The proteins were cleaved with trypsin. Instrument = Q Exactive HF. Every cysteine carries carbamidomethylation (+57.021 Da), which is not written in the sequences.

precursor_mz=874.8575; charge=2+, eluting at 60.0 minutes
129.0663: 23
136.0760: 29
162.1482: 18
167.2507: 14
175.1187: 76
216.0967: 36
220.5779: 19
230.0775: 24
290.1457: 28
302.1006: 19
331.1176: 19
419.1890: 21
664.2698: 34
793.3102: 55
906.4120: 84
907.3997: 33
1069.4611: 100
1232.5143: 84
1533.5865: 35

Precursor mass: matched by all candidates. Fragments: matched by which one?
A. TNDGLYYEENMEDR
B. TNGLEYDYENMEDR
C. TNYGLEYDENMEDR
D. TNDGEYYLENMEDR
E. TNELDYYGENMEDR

The answer is D.

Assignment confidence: 99%
Peak assignments: 175.1187 y1 +R | 290.1457 y2 +D | 419.1890 y3 +E | 664.2698 y5 +NM | 793.3102 y6 +E | 906.4120 y7 +L | 1069.4611 y8 +Y | 1232.5143 y9 +Y | 1533.5865 y12 +DGE | 216.0967 b2 +TN | 230.0775 internal ND | 136.0760 Imm-Y